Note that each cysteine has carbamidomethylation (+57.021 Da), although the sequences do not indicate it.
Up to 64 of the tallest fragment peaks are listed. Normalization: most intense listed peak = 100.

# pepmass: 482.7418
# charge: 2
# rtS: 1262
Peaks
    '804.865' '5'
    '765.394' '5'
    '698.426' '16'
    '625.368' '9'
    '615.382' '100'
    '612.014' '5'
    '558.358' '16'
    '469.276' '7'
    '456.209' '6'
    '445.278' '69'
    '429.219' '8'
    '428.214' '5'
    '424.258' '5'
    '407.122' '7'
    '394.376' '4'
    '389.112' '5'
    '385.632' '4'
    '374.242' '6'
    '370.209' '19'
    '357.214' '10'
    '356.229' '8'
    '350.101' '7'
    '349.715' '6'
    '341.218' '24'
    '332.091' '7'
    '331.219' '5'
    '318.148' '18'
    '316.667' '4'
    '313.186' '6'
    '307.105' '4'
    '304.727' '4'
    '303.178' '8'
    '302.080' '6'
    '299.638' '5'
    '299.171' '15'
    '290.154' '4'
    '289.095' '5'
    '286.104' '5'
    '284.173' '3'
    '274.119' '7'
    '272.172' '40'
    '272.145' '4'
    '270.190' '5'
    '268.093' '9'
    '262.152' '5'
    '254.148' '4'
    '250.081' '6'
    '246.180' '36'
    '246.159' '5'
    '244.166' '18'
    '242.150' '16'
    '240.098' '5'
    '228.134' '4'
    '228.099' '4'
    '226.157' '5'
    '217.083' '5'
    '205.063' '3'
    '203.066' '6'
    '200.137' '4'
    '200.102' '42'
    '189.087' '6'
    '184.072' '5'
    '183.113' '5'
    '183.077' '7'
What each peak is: 203.066: b(2), 242.150: GIA internal, 246.180: y(2), 286.104: b(3)-CH4SO, 299.171: AQV internal, 313.186: IAQ internal, 318.148: M(ox)GI internal, 332.091: b(3)-H2O, 350.101: b(3), 356.229: y(3)-H2O, 357.214: y(3)-NH3, 370.209: GIAQ internal, 374.242: y(3), 389.112: b(4)-H2O, 407.122: b(4), 445.278: y(4), 456.209: b(5)-CH4SO, 558.358: y(5), 615.382: y(6)
First choice: DSM(ox)GIAQVK
Estimated confidence: 99%
Formula: C39H69N11O15S
Calculated mass: 963.4695 Da
Share of listed intensity explained: 51%
Backbone bonds with an ion: 6 of 8
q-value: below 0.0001

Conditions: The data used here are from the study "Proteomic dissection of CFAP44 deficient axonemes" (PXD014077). In terms of species, the sample is from Leishmania mexicana MHOM/GT/2001/U1103. Recorded for this sample: strain: MHOM/GT/2001/U1103 Cas9 T7; material: flagellar skeletons (axonemes) of promastigotes; genotype: parental (Cas9 T7); extract: detergent- and salt-insoluble flagellar skeleton fraction. Digestion was done with trypsin. Spectra were acquired by HCD fragmentation; the instrument was Q Exactive.